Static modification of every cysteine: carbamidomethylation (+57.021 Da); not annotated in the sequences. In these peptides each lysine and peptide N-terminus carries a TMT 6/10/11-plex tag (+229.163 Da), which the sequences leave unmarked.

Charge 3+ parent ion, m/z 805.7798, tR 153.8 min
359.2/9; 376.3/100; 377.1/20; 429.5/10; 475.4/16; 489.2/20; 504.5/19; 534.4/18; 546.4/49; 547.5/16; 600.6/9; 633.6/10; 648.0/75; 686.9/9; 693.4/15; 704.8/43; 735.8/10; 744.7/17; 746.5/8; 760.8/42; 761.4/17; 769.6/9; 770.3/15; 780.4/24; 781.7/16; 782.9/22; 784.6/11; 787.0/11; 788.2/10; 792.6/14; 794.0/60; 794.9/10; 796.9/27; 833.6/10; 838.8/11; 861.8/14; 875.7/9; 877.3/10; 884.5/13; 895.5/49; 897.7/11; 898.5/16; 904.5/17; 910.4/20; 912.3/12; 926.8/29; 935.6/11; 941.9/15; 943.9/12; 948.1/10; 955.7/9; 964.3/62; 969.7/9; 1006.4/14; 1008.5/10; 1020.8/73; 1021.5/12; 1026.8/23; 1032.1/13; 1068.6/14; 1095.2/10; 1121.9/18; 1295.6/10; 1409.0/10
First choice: DVAEFLYQVLIDSM[Oxidation]GLK
Probability correct: 99%
Mods: oxidation on M14
Molecular formula: C105[13C]8H181N21[15N]2O32S
Theoretical neutral mass: 2414.3173 Da
Error: +0.1 ppm
Explained intensity: 46%
Bond coverage: 9 of 16
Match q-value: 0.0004
Source protein: Signal recognition particle receptor subunit beta (SRPRB, Q9Y5M8)
Residues: 154-170
Taxon: Homo sapiens
Observed mass: 2414.318 Da
Interpreted peaks:
359.2/9 "?"; 376.3/100 "y1"; 377.1/20 "y1 isotope"; 429.5/10 "?"; 475.4/16 "?"; 489.2/20 "?"; 504.5/19 "?"; 534.4/18 "?"; 546.4/49 "y3"; 547.5/16 "y3 isotope"; 600.6/9 "?"; 633.6/10 "?"; 648.0/75 "b9++"; 686.9/9 "?"; 693.4/15 "y4"; 704.8/43 "b10++"; 735.8/10 "?"; 744.7/17 "?"; 746.5/8 "?"; 760.8/42 "b11++"; 761.4/17 "?"; 769.6/9 "?"; 770.3/15 "?"; 780.4/24 "y5"; 781.7/16 "?"; 782.9/22 "?"; 784.6/11 "?"; 787.0/11 "?"; 788.2/10 "?"; 792.6/14 "?"; 794.0/60 "?"; 794.9/10 "?"; 796.9/27 "?"; 833.6/10 "?"; 838.8/11 "?"; 861.8/14 "?"; 875.7/9 "?"; 877.3/10 "?"; 884.5/13 "?"; 895.5/49 "y6"; 897.7/11 "?"; 898.5/16 "?"; 904.5/17 "b6"; 910.4/20 "?"; 912.3/12 "?"; 926.8/29 "?"; 935.6/11 "b14++"; 941.9/15 "?"; 943.9/12 "?"; 948.1/10 "?"; 955.7/9 "?"; 964.3/62 "b15++"; 969.7/9 "?"; 1006.4/14 "?"; 1008.5/10 "y7"; 1020.8/73 "b16++"; 1021.5/12 "?"; 1026.8/23 "?"; 1032.1/13 "?"; 1068.6/14 "?"; 1095.2/10 "?"; 1121.9/18 "?"; 1295.6/10 "?"; 1409.0/10 "?"

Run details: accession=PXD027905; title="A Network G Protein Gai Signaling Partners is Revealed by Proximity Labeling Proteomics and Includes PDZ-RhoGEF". The biological source of the sample is Homo sapiens. The study used BioID2 proximity labeling in intact cells to find proteins that selectively interact with the GTP-bound (active) form of Gαi1. Biotinylated proteins from cells expressing BioID2-tagged Gαi1 constructs, including a constitutively active mutant, were compared by TMT 10-plex quantitative proteomics. All conditions are multiplexed in one pooled, fractionated sample. Protein cleavage by trypsin. Instrument: Orbitrap Fusion; fragmentation: CID. Expect fragment mass errors of up to 0.5 m/z.